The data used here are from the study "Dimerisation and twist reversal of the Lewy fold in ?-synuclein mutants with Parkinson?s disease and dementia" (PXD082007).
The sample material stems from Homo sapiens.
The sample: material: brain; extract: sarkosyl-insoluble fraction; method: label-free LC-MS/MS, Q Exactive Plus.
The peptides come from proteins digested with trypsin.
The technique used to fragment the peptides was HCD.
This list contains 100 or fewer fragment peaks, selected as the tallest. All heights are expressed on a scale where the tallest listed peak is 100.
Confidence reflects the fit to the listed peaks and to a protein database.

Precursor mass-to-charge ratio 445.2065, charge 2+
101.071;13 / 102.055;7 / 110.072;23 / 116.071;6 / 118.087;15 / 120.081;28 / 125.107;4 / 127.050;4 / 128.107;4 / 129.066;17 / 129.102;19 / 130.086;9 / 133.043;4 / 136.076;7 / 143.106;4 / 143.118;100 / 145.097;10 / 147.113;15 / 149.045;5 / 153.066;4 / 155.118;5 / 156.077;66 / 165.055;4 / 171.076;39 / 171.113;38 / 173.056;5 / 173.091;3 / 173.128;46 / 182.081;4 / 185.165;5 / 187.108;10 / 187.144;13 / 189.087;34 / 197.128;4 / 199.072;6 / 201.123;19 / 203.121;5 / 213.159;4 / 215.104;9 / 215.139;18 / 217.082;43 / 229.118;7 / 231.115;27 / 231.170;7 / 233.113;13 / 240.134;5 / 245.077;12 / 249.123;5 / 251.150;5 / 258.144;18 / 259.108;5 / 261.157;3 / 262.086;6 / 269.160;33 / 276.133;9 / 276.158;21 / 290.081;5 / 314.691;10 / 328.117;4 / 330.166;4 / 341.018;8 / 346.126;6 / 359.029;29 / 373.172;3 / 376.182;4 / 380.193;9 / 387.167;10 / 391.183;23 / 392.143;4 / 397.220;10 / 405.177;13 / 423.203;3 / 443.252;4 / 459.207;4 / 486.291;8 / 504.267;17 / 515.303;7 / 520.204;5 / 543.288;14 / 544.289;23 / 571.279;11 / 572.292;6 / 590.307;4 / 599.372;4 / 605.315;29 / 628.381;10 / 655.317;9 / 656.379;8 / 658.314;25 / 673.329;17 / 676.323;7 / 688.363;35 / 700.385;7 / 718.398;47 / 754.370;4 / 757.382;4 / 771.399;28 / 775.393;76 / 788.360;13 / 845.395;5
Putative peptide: TDEFQLH
Confidence in the match: high, 99%
Formula: C39H56N10O14 | Calculated monoisotopic mass: 888.3977 Da | Matched intensity: 27% | Backbone bonds with an ion: 6 of 6 | Protein: Non-selective voltage-gated ion channel VDAC1 (VDAC1, P21796) | Position in protein: 175-181 | Stretches of unproven order: none
Ion assignments: {"156.077": "y1", "269.160": "y2", "397.220": "y3", "544.289": "y4", "673.329": "y5", "788.360": "y6", "217.082": "b2", "346.126": "b3", "251.150": "y2-H2O", "380.193": "y3-NH3", "655.317": "y5-H2O", "199.072": "b2-H2O", "328.117": "b3-H2O", "189.087": "a2", "387.167": "int. EFQ-H2O", "392.143": "int. DEF", "405.177": "int. EFQ", "520.204": "int. DEFQ", "101.071": "imm(Q)", "102.055": "imm(E)", "110.072": "imm(H)", "120.081": "imm(F)"}